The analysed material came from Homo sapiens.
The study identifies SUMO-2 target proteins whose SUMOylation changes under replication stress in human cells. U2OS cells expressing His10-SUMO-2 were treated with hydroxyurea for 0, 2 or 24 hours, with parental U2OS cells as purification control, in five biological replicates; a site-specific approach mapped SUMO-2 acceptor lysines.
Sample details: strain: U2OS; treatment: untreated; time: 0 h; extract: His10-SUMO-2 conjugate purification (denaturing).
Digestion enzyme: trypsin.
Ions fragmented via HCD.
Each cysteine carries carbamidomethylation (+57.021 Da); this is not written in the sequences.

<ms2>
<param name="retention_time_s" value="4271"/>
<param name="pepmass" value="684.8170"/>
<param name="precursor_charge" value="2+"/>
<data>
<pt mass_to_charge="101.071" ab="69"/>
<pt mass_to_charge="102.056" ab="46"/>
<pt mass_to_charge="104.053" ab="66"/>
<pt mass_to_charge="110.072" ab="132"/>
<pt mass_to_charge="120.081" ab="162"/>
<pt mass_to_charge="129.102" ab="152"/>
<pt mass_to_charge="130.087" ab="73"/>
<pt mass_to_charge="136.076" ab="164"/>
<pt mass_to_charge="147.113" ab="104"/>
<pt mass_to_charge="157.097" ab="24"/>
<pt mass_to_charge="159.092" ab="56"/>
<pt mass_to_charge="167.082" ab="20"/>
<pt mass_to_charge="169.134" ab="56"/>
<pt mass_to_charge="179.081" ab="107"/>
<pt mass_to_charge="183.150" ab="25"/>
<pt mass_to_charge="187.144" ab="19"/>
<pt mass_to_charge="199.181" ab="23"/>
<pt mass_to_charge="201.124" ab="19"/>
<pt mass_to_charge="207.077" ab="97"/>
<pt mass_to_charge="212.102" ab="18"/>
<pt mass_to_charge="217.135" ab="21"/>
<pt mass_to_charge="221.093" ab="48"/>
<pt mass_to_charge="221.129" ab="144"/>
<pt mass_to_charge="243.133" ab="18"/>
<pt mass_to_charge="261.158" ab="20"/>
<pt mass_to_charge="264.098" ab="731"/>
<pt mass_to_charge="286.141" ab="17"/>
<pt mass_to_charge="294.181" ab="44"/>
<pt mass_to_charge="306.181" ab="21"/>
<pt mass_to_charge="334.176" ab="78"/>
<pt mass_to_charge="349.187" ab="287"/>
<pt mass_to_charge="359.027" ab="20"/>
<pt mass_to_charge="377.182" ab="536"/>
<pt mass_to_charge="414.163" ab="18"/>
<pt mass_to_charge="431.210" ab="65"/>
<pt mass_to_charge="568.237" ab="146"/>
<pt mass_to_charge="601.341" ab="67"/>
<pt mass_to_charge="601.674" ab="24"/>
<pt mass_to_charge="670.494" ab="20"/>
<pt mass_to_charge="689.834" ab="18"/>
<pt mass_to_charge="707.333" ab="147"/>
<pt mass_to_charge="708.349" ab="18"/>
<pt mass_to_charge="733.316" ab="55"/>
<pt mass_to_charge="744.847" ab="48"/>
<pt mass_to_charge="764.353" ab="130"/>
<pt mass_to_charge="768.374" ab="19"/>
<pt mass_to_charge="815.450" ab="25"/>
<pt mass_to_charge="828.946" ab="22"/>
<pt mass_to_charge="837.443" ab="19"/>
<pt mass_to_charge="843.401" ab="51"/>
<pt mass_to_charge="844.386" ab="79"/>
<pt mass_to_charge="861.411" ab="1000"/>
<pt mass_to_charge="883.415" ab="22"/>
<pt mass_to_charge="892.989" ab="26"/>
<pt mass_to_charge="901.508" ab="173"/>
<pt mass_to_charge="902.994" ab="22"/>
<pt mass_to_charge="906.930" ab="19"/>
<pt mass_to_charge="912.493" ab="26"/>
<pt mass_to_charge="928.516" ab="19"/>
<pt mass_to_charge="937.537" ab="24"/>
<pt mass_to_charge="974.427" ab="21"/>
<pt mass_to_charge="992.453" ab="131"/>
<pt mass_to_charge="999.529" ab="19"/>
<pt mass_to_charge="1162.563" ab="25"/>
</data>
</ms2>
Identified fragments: 104.053 imm M; 120.081 imm F; 129.102 y1-18; 130.087 y1-17; 136.076 imm Y; 147.113 y1; 179.081 a1; 207.077 b1; 264.098 b2; 294.181 y2; 349.187 a3; 377.182 b3; 414.163 PSND internal; 431.210 y8^2; 568.237 PGPSND internal; 707.333 y6; 764.353 y7; 843.401 y8-18; 844.386 y8-17; 861.411 y8; 992.453 y9; 1162.563 y11
Top candidate: (+43.01)-YGLMPGPSNDFK
Probability: 0.99
PTMs: carbamylation on the N-terminus
Molecular formula: C61H89N15O19S
Monoisotopic mass: 1367.6180 Da
Error: +1.1 ppm
Bonds covered: 8 of 11
Protein match: Zinc finger and BTB domain-containing protein 10 (ZBTB10, Q96DT7)
Protein positions: 661-672
Species: Homo sapiens
Observed mass: 1367.619 Da
Order not fixed by the main ion series: P7-D10